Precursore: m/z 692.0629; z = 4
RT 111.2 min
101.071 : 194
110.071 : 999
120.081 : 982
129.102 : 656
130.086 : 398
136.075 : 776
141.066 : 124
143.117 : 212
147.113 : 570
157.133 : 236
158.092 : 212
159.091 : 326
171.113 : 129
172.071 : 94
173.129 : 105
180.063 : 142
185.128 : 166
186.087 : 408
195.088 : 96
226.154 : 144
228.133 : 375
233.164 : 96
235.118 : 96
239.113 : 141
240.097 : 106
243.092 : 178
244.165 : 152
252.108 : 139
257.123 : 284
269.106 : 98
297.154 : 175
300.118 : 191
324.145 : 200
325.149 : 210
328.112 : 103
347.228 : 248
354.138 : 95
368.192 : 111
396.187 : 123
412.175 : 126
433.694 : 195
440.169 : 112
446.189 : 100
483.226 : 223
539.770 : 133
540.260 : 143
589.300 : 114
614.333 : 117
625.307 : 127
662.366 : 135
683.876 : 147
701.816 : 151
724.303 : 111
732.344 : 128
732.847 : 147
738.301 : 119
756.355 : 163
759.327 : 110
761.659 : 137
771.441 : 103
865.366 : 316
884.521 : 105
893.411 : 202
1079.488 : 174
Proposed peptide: GGINAALGNMHPDDWHWHMYDTVK (confidence 0.90)
Precursor error: -1.8 ppm
Matched intensity: 48%
Bond coverage: 10 of 23
Measured neutral mass: 2764.222 Da
Residues whose order the peaks leave open: G1-I3, N4-H11, P12-D13, W15-H16, Y20-D21, T22-V23
What each peak is:
m/z 110.071: imm(H)
m/z 136.075: imm(Y)
m/z 129.102: y1-H2O
m/z 147.113: y1
m/z 130.086: y1-NH3
m/z 228.133: b3
m/z 159.091: imm(W)
m/z 865.366: y13++
m/z 257.123: internal NAA
m/z 347.228: y3
m/z 325.149: b4-NH3
m/z 893.411: y7
m/z 1079.488: y8
m/z 756.355: y6
m/z 701.816: y10++
m/z 540.260: y8++
m/z 625.307: y5
m/z 396.187: b5-NH3
m/z 440.169: internal GNMH
m/z 759.327: y11++
m/z 328.112: internal PDD

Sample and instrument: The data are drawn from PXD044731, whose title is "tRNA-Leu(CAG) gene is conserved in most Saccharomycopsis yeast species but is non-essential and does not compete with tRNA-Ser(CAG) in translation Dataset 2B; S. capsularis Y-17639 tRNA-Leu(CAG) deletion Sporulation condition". Source organism: Saccharomycopsis capsularis. Recorded for this sample: strain: NRRL Y-17639; genotype: tRNA-Leu(CAG) deletion; material: cells; treatment: sporulation condition; medium: YM agar; time: 24 days at 25 °C. Proteins were subjected to digestion with trypsin. The spectra come from Q Exactive, and fragmentation was by HCD.